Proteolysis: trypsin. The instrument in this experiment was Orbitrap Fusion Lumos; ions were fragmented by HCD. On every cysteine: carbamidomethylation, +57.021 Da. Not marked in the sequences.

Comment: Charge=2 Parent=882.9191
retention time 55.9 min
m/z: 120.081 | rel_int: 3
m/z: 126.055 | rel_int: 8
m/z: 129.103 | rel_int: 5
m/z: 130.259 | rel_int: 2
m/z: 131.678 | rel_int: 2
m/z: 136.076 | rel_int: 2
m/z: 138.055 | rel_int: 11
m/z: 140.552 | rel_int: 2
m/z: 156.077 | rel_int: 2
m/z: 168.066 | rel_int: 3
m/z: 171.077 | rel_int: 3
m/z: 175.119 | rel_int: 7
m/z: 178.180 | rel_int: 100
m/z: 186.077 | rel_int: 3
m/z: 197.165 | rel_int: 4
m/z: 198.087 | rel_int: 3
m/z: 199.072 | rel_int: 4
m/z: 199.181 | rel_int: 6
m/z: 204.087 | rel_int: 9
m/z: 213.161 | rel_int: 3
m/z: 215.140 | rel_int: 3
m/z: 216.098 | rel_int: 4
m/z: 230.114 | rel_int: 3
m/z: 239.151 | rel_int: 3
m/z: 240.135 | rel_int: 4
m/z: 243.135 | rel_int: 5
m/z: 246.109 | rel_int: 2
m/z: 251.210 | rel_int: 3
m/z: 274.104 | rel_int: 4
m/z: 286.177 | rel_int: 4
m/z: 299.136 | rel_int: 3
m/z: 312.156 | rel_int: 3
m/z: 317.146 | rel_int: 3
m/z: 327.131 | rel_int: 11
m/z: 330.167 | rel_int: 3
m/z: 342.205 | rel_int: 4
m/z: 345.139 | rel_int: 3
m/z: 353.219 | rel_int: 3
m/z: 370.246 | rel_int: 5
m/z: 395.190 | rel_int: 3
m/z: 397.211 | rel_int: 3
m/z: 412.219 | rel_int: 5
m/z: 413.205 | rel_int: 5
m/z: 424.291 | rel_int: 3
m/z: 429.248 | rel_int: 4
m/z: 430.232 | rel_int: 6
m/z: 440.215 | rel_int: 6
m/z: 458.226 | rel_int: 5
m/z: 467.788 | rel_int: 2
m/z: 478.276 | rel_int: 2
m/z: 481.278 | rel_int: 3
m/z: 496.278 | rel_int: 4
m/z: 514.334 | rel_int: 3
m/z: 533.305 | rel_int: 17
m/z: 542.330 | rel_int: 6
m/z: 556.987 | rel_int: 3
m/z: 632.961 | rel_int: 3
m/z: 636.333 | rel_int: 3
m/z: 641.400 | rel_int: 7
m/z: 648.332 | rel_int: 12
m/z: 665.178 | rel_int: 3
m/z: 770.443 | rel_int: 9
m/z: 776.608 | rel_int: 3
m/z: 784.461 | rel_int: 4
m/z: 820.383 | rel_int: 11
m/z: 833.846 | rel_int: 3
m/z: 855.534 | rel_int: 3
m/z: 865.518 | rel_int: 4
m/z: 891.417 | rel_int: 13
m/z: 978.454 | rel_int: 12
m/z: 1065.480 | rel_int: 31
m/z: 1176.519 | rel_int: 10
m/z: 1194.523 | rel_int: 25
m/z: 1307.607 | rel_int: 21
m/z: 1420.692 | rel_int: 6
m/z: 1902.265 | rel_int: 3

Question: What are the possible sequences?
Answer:
  AGSELLESSAGDDASSLR (99%)

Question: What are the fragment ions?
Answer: y1+ = 175.12; y5+ = 533.31; y6+ = 648.33; y8+ = 820.38; y9+ = 891.42; y10+ = 978.45; y11+ = 1065.48; y12+ = 1194.52; y13+ = 1307.61; y14+ = 1420.69; b3+ = 216.10; b4+ = 345.14; b5+ = 458.23; y12-H2O+ = 1176.52; b3-H2O+ = 198.09; b4-H2O+ = 327.13; b5-H2O+ = 440.22; a4+ = 317.15; a5+ = 430.23; internal-SSA = 246.11; internal-GSE = 274.10; internal-SEL-H2O = 312.16; internal-SEL = 330.17

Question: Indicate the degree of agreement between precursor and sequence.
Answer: By calculation the m/z is 882.9160, which means an error of +3.6 ppm.

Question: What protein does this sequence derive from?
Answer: Microtubule-actin cross-linking factor 1, isoforms 6/7 (Macf1, Q69ZZ9, Mus musculus), residues 2205 to 2222.

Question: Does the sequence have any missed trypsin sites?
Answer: Missed cleavages: none.